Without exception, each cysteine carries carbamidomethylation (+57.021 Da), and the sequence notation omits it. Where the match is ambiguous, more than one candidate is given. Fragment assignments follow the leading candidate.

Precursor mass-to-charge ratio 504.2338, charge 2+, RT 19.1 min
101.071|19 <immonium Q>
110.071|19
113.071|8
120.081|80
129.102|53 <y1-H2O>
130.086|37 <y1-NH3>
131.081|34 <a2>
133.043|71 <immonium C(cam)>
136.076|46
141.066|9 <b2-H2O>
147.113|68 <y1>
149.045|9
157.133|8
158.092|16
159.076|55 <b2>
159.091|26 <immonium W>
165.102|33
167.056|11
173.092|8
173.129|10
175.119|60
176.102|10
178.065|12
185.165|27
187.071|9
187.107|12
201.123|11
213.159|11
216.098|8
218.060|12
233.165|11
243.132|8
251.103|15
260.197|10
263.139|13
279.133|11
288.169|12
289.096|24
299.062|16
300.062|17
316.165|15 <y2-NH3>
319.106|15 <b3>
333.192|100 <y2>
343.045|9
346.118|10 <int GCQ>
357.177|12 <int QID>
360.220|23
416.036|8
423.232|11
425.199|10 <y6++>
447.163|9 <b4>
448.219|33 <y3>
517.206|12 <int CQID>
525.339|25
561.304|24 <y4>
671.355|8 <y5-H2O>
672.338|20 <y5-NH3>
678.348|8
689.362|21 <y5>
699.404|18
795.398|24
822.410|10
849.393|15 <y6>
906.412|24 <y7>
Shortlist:
  TGCQIDWK - 99%
Theoretical neutral mass: 1006.4542 Da | Precursor mass error: -1.2 ppm | Cleavages seen: 7 of 7 | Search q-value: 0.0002 | Protein's organism: Homo sapiens | Cleavage: one end was not made by the enzyme

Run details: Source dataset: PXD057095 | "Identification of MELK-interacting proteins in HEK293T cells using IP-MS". Source organism: Homo sapiens. Sample conditions: strain: HEK293T; material: cell lysate; extract: anti-FLAG immunoprecipitate, 3×FLAG peptide eluate; time: 48 h after transfection. Protein cleavage by trypsin. Tandem mass spectra were obtained on Q Exactive HF by means of HCD fragmentation.